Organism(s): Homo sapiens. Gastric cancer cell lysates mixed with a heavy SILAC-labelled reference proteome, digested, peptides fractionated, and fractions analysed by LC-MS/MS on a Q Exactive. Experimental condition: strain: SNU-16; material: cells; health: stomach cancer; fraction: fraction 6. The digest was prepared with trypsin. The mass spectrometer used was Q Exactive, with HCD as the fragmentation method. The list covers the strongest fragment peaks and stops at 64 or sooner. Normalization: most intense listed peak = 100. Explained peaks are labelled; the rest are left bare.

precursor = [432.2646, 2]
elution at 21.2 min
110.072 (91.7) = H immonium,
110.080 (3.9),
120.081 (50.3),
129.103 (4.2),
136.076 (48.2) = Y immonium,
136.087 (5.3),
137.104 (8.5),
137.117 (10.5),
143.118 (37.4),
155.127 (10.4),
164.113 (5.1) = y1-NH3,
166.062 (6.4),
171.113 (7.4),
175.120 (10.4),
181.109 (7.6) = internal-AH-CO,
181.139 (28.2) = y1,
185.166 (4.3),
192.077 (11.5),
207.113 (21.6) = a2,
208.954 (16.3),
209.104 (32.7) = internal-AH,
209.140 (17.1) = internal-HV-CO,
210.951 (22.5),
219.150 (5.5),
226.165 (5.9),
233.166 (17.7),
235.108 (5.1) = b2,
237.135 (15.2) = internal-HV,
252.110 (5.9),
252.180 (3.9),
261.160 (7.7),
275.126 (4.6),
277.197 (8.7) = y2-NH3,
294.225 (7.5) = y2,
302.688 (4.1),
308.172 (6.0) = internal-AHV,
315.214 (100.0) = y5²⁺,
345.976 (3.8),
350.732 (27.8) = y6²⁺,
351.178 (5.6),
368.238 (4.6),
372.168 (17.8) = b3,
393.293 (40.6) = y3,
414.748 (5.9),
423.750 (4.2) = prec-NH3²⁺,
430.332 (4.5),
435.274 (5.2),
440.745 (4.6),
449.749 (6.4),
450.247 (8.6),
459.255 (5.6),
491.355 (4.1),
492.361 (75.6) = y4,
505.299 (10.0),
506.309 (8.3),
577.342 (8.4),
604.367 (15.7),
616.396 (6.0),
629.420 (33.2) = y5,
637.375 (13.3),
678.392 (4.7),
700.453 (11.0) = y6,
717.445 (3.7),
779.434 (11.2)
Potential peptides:
- YAHVVLR[Label:13C(6)], near certain, 99%
Chemical formula: C34[13C]6H64N12O9 | Calculated monoisotopic mass: 862.5121 Da | Precursor error: +3.0 ppm | Backbone bonds with an ion: 6 of 6 | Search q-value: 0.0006 | Organism: Homo sapiens | Order not fixed by the main ion series: none